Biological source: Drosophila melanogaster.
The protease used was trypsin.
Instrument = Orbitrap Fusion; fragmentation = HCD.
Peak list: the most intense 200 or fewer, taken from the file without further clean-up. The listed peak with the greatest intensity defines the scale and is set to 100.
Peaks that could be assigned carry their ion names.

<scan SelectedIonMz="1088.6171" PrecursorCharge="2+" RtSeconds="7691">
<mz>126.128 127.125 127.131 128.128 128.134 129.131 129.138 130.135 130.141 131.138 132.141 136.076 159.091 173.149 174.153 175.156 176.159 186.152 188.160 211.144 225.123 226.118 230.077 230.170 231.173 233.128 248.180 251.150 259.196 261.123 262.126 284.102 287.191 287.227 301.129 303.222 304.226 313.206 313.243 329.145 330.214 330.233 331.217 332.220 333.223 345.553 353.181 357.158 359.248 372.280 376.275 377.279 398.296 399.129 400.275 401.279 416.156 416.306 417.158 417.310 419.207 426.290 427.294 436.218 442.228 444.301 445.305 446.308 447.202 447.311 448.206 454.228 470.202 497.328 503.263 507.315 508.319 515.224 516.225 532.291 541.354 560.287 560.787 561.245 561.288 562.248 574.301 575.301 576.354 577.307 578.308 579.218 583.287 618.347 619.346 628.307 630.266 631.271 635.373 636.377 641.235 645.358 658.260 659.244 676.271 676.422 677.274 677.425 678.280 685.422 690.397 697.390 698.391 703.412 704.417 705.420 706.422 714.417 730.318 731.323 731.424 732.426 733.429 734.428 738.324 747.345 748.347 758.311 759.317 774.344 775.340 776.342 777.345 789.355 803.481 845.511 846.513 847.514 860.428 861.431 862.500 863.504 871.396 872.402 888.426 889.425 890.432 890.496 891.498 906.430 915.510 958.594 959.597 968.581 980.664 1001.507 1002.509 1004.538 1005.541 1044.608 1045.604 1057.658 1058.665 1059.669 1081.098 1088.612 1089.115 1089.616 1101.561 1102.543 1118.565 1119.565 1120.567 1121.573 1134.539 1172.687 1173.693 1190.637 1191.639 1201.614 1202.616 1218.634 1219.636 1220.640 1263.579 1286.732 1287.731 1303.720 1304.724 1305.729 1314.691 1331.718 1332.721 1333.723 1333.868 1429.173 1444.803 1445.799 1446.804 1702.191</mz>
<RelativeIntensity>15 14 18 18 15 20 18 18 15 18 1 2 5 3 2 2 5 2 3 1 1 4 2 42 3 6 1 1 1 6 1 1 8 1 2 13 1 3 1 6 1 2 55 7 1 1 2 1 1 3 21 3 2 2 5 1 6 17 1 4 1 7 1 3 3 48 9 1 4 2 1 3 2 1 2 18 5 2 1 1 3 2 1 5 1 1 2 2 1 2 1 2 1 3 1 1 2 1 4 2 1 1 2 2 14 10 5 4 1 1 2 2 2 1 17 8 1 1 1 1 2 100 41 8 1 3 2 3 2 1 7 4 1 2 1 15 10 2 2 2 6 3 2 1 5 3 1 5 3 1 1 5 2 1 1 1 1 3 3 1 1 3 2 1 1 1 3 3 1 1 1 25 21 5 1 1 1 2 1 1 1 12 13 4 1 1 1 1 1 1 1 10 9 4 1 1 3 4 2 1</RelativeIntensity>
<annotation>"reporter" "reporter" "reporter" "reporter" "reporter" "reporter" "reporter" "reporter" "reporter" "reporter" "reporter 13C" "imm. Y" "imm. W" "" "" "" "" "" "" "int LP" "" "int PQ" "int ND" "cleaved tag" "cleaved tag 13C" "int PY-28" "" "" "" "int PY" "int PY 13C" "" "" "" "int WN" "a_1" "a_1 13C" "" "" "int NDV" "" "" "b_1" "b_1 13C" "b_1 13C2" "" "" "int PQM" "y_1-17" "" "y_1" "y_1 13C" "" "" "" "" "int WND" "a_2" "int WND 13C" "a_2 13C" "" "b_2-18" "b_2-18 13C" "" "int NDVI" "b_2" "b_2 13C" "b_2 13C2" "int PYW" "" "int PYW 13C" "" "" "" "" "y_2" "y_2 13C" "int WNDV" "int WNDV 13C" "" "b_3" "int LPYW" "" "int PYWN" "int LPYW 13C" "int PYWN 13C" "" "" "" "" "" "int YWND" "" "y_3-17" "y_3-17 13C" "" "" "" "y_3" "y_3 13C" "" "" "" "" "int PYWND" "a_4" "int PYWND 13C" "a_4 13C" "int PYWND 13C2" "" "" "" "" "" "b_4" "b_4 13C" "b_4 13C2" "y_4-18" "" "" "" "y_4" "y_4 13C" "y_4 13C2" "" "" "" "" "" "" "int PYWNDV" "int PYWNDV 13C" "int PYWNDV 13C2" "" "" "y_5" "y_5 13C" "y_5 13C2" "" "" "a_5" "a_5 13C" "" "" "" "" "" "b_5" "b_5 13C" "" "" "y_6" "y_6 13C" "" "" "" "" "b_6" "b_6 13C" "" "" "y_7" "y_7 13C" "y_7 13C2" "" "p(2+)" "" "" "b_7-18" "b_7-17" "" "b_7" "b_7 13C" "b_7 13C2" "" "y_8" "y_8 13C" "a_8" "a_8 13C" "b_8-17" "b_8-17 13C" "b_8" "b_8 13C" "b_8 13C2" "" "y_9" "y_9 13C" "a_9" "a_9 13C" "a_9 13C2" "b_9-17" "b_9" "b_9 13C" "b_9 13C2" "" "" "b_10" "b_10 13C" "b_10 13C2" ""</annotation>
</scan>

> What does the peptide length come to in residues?
Residue count: 14.

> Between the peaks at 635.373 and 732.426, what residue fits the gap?
The two peaks differ by 97.053; this matches proline (P), residue mass 97.053.

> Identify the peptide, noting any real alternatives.
[+229.1629]-TLPYWNDVIIPQMK[+229.1629] - 99%

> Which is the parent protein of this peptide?
Phosphoglycerate mutase (Pglym78, A5XD83), residues 165 to 178 (shared; other genes: 1).

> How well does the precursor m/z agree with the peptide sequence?
Referenced to the computed m/z of 1088.6157, the error is +1.3 ppm.

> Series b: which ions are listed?
b1, b2, b3, b4, b5, b6, b7, b8, b9 and b10.